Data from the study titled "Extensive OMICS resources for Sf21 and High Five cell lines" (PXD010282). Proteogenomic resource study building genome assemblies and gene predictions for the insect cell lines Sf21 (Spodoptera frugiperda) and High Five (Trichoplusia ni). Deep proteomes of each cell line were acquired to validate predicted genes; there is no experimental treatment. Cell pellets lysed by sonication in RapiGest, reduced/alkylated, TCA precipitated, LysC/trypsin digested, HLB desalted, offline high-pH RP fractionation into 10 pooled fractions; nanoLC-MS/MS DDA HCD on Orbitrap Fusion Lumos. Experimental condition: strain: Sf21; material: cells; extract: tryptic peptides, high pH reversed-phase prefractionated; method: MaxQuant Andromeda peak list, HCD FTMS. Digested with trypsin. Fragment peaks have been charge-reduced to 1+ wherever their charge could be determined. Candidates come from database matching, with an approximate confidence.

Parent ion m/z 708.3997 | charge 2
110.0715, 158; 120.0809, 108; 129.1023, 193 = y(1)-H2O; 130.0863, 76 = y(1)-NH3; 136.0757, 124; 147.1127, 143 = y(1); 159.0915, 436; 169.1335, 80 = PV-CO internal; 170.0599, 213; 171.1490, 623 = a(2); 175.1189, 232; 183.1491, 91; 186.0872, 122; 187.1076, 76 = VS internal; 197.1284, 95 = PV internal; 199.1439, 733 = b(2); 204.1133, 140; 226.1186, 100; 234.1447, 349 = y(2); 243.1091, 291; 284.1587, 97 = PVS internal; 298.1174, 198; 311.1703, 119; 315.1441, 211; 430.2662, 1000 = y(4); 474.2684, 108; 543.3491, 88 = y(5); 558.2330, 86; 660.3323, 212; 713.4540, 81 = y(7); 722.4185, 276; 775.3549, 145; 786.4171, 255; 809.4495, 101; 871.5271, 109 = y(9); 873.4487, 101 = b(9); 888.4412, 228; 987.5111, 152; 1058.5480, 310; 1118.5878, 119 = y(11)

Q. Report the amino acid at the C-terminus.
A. That is lysine (K).

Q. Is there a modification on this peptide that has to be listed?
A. Yes, it carries carbamidomethylation on C5.

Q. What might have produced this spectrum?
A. VVVSC(cam)GTGLIPVSK (99%)

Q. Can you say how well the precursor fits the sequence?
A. Theoretical m/z = 708.4000, thus error = -0.4 ppm.

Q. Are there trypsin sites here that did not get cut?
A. No, none.

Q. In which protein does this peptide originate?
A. phospholipase A2 (LOC118272510, A0A9R0ESY8, Spodoptera frugiperda), residues 709 to 722 (shared; other genes: 1).

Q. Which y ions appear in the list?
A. y1, y2, y4, y5, y7, y9 and y11.